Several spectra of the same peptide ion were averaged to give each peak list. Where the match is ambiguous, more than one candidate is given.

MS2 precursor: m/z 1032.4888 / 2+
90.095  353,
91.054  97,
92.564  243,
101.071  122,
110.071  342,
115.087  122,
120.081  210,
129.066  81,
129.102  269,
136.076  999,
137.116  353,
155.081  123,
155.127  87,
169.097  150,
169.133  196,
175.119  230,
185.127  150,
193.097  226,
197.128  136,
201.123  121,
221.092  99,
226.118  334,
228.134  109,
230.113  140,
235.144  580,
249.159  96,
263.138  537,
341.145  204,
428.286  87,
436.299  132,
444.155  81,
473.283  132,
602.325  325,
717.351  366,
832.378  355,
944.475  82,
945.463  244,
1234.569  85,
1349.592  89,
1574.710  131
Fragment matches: 175.119: y1 +R | 473.283: y4 +ALN | 602.325: y5 +E | 717.351: y6 +D | 832.378: y7 +N(deam) | 945.463: y8 +I | 1234.569: y11 +CSV | 1349.592: y12 +D | 1574.710: y14 +PQ | 263.138: b2 +VY | 235.144: a2 | 185.127: internal AL | 226.118: internal PQ | 228.134: internal LN | 341.145: internal PQD | 444.155: internal PQDC | 101.071: Q immonium | 136.076: Y immonium
Possible identities:
1) VYLNPQDCSVIN(deam)DEALNR - 99%
Formula: C87H138N24O32S | Explained intensity: 58%

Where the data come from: Sample species: Escherichia coli. Fragmentation method: HCD.